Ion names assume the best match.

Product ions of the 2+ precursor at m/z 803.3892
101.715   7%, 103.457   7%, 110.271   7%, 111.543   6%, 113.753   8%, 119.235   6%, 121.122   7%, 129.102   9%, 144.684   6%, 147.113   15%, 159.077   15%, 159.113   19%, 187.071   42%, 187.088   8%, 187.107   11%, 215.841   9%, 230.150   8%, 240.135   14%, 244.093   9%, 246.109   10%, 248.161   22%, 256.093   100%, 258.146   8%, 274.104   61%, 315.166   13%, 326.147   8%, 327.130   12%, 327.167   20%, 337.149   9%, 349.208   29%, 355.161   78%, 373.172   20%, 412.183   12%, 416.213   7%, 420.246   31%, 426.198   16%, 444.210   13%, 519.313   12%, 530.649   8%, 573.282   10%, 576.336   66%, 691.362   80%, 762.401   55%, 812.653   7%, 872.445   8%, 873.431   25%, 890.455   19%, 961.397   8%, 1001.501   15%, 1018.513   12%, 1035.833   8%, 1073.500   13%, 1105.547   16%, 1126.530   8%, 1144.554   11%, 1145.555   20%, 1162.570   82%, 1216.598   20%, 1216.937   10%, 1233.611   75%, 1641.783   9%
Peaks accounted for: 147.113: y_1 +K; 248.161: y_2 +T; 349.208: y_3 +T; 420.246: y_4 +A; 519.313: y_5 +V; 576.336: y_6 +G; 691.362: y_7 +D; 762.401: y_8 +A; 890.455: y_9 +Q; 1018.513: y_10 +Q; 1105.547: y_11 +S; 1162.570: y_12 +G; 1233.611: y_13 +A; 187.071: b_2 +DA; 274.104: b_3 +S; 373.172: b_4 +V; 444.210: b_5 +A; 129.102: y_1-H2O; 230.150: y_2-H2O; 872.445: y_9-H2O; 873.431: y_9-NH3; 1001.501: y_10-NH3; 1144.554: y_12-H2O; 1145.555: y_12-NH3; 573.282: y_12-NH3++; 256.093: b_3-H2O; 355.161: b_4-H2O; 426.198: b_5-H2O; 159.077: a_2; 246.109: a_3; 416.213: a_5; 159.113: int. SV-CO; 187.107: int. SV; 240.135: int. ASV-H2O; 244.093: int. ADG; 258.146: int. ASV; 315.166: int. SVAG
Top candidate: DASVAGSQQADGVATTK - confident, 99%
Molecular formula: C64H108N20O28 | Mass error: -0.2 ppm | Matched intensity: 83% | Backbone bonds with an ion: 15 of 16 | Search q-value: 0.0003 | From protein: Lipoprotein LprA (lprA, P9WK55) | Organism: Mycobacterium tuberculosis | Neutral mass: 1604.764 Da | Residues the ladder does not order: D1-A2

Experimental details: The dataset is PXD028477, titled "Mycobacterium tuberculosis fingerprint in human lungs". Species listed for the study: Homo sapiens and Mycobacterium tuberculosis H37Rv. Digest: trypsin. Data acquired on Q Exactive HF-X.